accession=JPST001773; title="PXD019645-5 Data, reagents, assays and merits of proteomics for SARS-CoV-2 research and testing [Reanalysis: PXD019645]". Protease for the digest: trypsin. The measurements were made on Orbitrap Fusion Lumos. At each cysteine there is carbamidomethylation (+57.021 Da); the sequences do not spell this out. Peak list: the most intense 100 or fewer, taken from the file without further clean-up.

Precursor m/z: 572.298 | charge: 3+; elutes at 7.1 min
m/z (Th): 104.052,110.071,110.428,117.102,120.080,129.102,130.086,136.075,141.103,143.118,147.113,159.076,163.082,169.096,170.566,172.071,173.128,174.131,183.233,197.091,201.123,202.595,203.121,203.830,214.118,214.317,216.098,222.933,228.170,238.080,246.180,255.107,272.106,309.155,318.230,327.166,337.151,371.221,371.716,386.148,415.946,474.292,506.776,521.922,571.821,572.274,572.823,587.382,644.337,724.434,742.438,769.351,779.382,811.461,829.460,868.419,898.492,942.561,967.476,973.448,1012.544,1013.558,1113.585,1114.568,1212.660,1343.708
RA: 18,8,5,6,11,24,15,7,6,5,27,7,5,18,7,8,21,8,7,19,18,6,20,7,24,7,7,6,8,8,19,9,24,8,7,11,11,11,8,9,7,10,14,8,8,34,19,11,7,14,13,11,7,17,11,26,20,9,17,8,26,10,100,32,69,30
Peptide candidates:
1) VNGTMVTNSSHLEVVK (prob. 0.99)
PTMs: none
Elemental formula: C72H123N21O25S
Monoisotopic mass: 1713.8720 Da
Neutral mass: 1713.872 Da
Order taken from the database: V1-N2, G3-T4
Fragment annotation: Imm-M (104.052); Imm-H (110.071); y1-H2O (129.102); y1-NH3 (130.086); y1 (147.113); internal GT (159.076); internal NG (172.071); y3(2+) (173.128); b2-NH3 (197.091); internal VT (201.123); b2 (214.118); internal TN (216.098); y2-H2O (228.170); y2 (246.180); y4 (474.292); y9(2+) (506.776); y5 (587.382); y6 (724.434); y7 (811.461); y8 (898.492); b10-H2O (973.448); y9 (1012.544); y10 (1113.585); y11 (1212.660); y12 (1343.708)